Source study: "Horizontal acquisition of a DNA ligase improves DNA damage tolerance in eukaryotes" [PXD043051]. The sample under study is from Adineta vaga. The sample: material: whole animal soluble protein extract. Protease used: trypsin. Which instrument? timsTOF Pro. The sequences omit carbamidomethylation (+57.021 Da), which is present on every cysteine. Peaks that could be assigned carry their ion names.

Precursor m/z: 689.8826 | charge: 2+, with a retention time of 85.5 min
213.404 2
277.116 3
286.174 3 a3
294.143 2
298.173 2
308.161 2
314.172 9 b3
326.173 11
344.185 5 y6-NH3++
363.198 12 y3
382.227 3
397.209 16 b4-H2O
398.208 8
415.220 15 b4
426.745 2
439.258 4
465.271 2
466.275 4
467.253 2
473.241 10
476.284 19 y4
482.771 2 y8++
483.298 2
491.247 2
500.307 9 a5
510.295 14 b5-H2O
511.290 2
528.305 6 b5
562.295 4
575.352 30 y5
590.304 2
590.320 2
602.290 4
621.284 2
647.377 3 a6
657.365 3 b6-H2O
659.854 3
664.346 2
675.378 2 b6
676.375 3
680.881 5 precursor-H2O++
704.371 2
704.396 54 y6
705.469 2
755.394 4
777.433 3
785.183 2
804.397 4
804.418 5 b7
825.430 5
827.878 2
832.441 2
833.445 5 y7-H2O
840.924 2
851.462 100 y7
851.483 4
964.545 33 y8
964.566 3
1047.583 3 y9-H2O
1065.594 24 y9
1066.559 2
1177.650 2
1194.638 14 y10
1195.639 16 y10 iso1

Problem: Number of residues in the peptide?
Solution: It has 12 residues.

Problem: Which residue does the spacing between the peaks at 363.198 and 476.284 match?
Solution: It works out to 113.086, which fits leucine or isoleucine (L/I) (residue mass 113.084).

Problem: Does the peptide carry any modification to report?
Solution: No, none.

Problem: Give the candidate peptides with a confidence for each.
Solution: ALETLFEVITSR
Posterior probability: 99%

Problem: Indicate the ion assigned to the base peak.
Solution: Assignment for m/z 851.462: y7, i.e. the last 7 residues (FEVITSR), charge 1+.

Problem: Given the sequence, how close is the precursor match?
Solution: The error is +0.2 ppm, given a calculated m/z of 689.8825.

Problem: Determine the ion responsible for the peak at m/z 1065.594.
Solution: The ion y9 accounts for m/z 1065.594: the last 9 residues (TLFEVITSR), charge 1+.

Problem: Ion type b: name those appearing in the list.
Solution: b3, b4, b5, b6 and b7.